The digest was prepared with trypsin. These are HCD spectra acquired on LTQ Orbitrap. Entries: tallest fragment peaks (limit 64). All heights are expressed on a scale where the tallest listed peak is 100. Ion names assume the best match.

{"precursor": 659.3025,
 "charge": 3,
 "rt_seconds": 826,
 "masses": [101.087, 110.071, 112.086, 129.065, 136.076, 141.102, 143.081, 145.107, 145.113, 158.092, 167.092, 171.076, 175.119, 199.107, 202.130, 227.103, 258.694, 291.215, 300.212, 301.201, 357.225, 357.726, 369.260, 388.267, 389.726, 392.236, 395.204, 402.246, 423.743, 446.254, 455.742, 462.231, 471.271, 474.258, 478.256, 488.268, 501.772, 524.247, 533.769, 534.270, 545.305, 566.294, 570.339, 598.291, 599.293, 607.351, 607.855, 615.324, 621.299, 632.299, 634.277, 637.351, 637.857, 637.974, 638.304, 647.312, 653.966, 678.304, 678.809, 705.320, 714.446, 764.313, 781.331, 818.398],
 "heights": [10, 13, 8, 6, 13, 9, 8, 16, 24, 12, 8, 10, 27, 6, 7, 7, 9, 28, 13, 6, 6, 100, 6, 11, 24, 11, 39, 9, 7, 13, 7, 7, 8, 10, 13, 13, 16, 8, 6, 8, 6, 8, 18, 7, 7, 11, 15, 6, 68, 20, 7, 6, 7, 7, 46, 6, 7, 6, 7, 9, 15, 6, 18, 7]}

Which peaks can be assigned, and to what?
175.119 y1, 395.204 y3, 524.247 y4, 621.299 y5, 781.331 y6, 258.694 b2++, 389.726 b4++, 533.769 b6++, 598.291 b7++, 678.304 b8++, 158.092 y1-NH3, 764.313 y6-NH3, 637.974 prec-CH4SO+++, 112.086 Imm-R-NH3, 136.076 Imm-Y, 678.809 b8++ M+1

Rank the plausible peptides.
(+144.10)-VK(+144.10)M(+15.99)DC(+57.02)QEC(+57.02)PEGYR
Posterior probability: 99%
Could also be: none in contention